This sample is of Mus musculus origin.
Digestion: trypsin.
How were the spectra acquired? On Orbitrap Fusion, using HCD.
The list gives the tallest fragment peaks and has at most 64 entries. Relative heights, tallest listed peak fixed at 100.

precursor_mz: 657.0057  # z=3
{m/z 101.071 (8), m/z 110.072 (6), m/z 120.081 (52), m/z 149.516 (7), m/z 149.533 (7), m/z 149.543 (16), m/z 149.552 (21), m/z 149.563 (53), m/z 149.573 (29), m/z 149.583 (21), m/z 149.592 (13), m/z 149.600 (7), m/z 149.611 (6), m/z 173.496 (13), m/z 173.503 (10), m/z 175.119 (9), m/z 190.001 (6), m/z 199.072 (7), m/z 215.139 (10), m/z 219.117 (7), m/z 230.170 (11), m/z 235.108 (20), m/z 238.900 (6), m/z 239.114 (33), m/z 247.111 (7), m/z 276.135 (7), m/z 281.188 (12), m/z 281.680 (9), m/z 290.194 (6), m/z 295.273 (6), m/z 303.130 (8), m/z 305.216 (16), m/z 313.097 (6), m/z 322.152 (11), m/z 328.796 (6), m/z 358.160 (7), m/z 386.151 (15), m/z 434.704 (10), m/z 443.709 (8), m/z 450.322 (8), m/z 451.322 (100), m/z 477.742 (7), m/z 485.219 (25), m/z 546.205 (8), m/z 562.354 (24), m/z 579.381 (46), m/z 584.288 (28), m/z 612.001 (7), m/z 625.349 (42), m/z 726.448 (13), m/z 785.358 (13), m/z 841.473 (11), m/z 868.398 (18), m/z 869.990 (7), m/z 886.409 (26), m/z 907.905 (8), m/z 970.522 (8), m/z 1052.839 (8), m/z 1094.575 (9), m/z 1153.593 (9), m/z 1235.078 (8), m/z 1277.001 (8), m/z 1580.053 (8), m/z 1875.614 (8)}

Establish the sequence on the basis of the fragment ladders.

The precursor is at m/z 657.0057, its charge is 3+, and its neutral mass is 1967.995 Da.

y ions in order from the C-terminus, measured from water plus a proton (19.018):
y1 451.322: +432.304 = K(+304.21)
y2 579.381: +128.059 = Q
y3 726.448: +147.067 = F
y4 841.473: +115.025 = D
y5 970.522: +129.049 = E
The last y ion falls 998.48 short of MH+, which corresponds to residues left unassigned

b ions read from the N-terminal end; the starting point is a proton (1.007):
b2 239.114: +238.107 = tentatively H + T, order unknown
b3 386.151: +147.037 = M(+15.99)
b4 485.219: +99.068 = V
b5 584.288: +99.069 = V
b7 785.358: +201.070 = tentatively N + S, order unknown
b8 886.409: +101.051 = T

Across the two ladders, b 886.409 to the complement of y 970.522: 113.08 = L/I

Sequence with mass gaps: [238.107 Da]M(+15.99)VV[201.070 Da]TLEDFQK(+304.21). Any L could be I.

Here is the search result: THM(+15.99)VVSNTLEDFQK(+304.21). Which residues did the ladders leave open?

Gap 238.107 -> TH (238.107)
Gap 201.070 -> SN (201.075)
Calculated mass 1967.995 Da; observed 1967.995 Da.

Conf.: 99%
Annotation: 101.071 [imm Q] | 110.072 [imm H] | 120.081 [imm F] | 215.139 [internal TL] | 219.117 [internal M(+15.99)V-CO] | 239.114 [b2] | 247.111 [internal M(+15.99)V] | 276.135 [internal FQ] | 281.680 [y2-NH3²⁺] | 290.194 [y2²⁺] | 303.130 [internal SNT] | 305.216 [cleaved tag] | 322.152 [b3-CH4SO] | 358.160 [internal LED] | 386.151 [b3] | 434.704 [b8-H2O²⁺] | 443.709 [b8²⁺] | 451.322 [y1] | 485.219 [b4] | 562.354 [y2-NH3] | 579.381 [y2] | 584.288 [b5] | 726.448 [y3] | 785.358 [b7] | 841.473 [y4] | 868.398 [b8-H2O] | 886.409 [b8] | 970.522 [y5]